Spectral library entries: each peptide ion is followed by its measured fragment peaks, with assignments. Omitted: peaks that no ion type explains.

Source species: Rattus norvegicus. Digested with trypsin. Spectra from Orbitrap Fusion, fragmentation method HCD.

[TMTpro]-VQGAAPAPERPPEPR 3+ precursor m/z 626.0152
141.102 25 AP-CO internal
158.092 63 y1-NH3
169.097 25 AP internal
175.119 310 y1
195.113 24 PP internal
227.102 43 PE internal
254.161 45 y2-H2O
255.145 76 y2-NH3
257.124 29 QGA internal
272.171 999 y2
305.214 71 intact tag
324.155 31 PPE internal
328.161 24 QGAA internal
376.214 53 y6²⁺
376.287 65 a1
383.203 27 y3-H2O
404.282 117 b1
480.256 22 y4-H2O
480.747 39 y8-NH3²⁺
532.341 59 b2
573.306 25 y10²⁺
589.362 118 b3
595.319 151 y5
608.824 29 y11²⁺
641.364 48 b10²⁺
660.399 118 b4
672.853 24 y13²⁺
706.351 28 PERPPE internal
731.436 128 b5
734.393 29 y6-NH3
736.883 44 y14²⁺
751.418 21 y6
802.938 155 b13²⁺
899.524 22 b7
960.488 83 y8-NH3
977.512 25 y8
1031.524 41 y9-NH3
1128.579 93 y10-NH3
1145.605 36 y10
Reliability: 0.99

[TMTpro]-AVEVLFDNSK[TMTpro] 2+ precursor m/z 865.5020
120.081 455 immonium F
305.214 834 intact tag
348.256 346 a1
376.251 947 b1
447.325 101 a2
451.319 999 y1
475.319 398 b2
538.351 321 y2
576.367 114 a3
604.362 962 b3
652.394 505 y3
675.435 179 a4
703.429 661 b4
767.420 257 y4
816.514 345 b5
914.490 303 y5
963.582 120 b6
1027.572 230 y6
1078.608 228 b7
Reliability: 0.99

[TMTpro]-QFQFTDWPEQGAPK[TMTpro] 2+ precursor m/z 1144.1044
120.081 20 immonium F
159.091 31 immonium W
169.097 12 AP internal
199.108 16 PE-CO internal
227.102 28 PE internal
257.124 11 QGA internal
276.134 19 FQ internal
305.214 173 intact tag
355.161 60 PEQ internal
364.151 15 FTD internal
405.278 102 a1
412.182 19 PEQG internal
433.272 330 b1
451.319 151 y1
483.219 31 PEQGA internal
548.372 999 y2
552.346 79 a2
580.272 13 PEQGAP internal
580.341 134 b2
619.409 101 y3
676.430 147 y4
680.404 61 a3
708.399 231 b3
787.461 50 y5-NH3
804.489 31 y5
827.473 54 a4
838.446 11 b4-NH3
855.467 121 b4
915.524 11 y6-H2O
928.520 15 a5
933.533 15 y6
956.515 72 b5
1030.584 204 y7
1053.532 35 b6-H2O
1054.517 33 b6-NH3
1071.541 394 b6
1135.595 16 precursor-NH3²⁺
1216.663 56 y8
1229.625 79 a7
1257.620 110 b7
1331.691 11 y9
1432.736 14 y10
1483.722 15 b9
Reliability: 0.99